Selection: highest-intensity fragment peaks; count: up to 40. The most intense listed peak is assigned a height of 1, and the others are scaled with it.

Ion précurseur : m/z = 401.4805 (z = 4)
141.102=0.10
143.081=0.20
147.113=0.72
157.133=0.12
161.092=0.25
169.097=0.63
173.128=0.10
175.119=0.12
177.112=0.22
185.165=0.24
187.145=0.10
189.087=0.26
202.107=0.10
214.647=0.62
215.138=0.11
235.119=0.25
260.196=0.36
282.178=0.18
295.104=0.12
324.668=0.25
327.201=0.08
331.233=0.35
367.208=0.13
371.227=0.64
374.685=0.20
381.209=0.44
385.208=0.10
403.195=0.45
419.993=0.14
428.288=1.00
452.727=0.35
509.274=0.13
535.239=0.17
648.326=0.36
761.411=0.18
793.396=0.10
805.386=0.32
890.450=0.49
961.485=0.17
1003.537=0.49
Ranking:
* IPHYHLLEATPAIK: 99%
Modified residues: none | Calculated mass: 1601.8930 Da | Share of listed intensity explained: 52% | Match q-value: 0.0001 | Species: Caenorhabditis elegans | Neutral mass: 1601.893 Da | Order taken from the database: I1-H5, L7-E8, A9-T10
Explained peaks: int(PA-CO) (141.102); y1 (147.113); int(PA) (169.097); y4++ (214.647); int(PH) (235.119); y2 (260.196); b5++ (324.668); y3 (331.233); b6++ (381.209); y4 (428.288); int(PHYH) (535.239); b5 (648.326); b6 (761.411); b8 (1003.537)

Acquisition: Species sampled: Caenorhabditis elegans. Recorded for this sample: material: whole worm lysate, RNA bait pulldown; time: gravid adult; medium: NGM plates with E. coli HB101. Digestion protease: trypsin. The mass spectrometer was Q Exactive. Charge deconvolution was applied to those fragments whose charge was readable.